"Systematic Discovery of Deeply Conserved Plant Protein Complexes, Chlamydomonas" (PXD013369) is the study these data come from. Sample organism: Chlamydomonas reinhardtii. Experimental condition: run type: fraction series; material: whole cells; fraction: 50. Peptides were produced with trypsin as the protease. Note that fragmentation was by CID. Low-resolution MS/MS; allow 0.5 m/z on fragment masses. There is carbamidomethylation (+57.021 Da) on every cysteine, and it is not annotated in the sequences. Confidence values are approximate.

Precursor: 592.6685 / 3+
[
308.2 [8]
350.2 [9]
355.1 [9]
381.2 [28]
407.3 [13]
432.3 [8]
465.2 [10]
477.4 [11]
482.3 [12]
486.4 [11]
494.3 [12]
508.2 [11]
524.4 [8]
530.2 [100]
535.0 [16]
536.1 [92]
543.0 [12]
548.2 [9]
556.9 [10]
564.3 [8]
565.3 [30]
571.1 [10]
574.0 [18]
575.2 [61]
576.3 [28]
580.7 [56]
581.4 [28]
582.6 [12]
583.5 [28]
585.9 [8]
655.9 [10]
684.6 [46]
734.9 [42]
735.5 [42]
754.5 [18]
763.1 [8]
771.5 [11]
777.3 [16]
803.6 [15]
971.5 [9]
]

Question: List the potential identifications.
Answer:
- GLHTGIRPVHIYPTSK (high)

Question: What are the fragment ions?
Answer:
b3: 308.2
a4: 381.2
y4: 432.3
b10++: 535.0
y14+++: 536.1
y11++: 655.9
y12++: 684.6
y13++: 734.9
b7: 735.5
b14-H2O++: 763.1
y14++: 803.6

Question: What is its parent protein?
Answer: 2-isopropylmalate synthase (CHLRE_06g258733v5, A0A2K3DMI3), residues 205 to 220.

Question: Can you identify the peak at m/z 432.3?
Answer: mz=432.3; ion=y4; description=the last 4 residues (PTSK), charge 1+

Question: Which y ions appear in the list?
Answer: y4, y11, y12, y13 and y14.

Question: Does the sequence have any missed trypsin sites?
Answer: Zero missed sites.